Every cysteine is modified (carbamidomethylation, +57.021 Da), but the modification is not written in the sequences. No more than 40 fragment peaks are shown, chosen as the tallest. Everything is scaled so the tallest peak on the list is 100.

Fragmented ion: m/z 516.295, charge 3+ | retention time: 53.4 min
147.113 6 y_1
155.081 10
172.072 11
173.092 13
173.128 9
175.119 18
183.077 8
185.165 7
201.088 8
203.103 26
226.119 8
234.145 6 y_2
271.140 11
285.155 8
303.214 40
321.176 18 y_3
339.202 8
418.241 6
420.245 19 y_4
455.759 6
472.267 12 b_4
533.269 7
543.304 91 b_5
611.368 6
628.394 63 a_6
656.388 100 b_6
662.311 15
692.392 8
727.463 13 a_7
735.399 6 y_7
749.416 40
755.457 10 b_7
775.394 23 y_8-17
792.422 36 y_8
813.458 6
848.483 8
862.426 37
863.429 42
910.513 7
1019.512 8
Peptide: RPFAAIVGGSK(carb)VSSK, 85%
Modified residues: carbamylation on K11
Formula: C68H115N21O20
Bond coverage: 9 of 14
Precursor neutral mass: 1545.863 Da
Order not fixed by the main ion series: R1-A4, G9-K11

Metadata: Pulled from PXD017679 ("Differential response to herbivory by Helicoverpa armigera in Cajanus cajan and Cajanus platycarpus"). Sample from Cajanus cajan. Conditions of this sample: material: leaf. Protein digestion was performed with trypsin. Measurements were performed with Q Exactive HF as the instrument.